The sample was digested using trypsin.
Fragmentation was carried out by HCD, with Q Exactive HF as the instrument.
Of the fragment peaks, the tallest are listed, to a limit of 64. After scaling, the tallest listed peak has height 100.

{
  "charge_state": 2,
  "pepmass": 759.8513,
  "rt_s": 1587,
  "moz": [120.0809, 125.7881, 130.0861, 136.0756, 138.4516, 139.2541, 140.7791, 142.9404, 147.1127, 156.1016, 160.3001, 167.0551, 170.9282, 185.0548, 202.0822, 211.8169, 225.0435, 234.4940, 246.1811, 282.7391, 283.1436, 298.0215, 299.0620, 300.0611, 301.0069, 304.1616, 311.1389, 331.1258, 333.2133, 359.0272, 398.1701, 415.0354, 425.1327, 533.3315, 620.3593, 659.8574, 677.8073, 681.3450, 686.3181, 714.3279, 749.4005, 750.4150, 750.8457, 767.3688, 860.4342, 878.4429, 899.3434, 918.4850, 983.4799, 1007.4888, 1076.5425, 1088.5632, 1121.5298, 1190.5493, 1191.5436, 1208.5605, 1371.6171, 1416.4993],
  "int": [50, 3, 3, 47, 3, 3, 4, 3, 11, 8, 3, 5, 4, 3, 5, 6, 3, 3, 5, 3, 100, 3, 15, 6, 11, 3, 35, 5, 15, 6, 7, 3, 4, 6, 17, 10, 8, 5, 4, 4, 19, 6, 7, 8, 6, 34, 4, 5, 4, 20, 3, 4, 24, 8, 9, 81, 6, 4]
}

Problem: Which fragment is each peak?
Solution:
mz,ion
120.08,imm F
130.09,y1-NH3+
136.08,imm Y
147.11,y1+
202.08,SN internal
246.18,y2+
283.14,a2+
311.14,b2+
331.13,SNE internal
333.21,y3+
398.17,b3+
533.33,y4+
620.36,y5+
677.81,y11-NH3++
686.32,y11++
749.40,y6+
750.85,p-H2O++
860.43,y7-H2O+
878.44,y7+
899.34,b7+
1007.49,y8+
1121.53,y9+
1190.55,y10-H2O+
1191.54,y10-NH3+
1208.56,y10+
1371.62,y11+

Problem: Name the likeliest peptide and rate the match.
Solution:
#1 FYSNEEESK[Lactyl]SVK [90%]

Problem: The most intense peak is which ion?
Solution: m/z 283.1436, ion a2+, the first 2 residues (FY), charge 1+, minus CO.

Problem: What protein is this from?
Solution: Elongation factor 1-gamma (LOC113205514, A0A6J1S7G2, Frankliniella occidentalis), residues 289 to 300 (other genes whose proteins hold it: 1).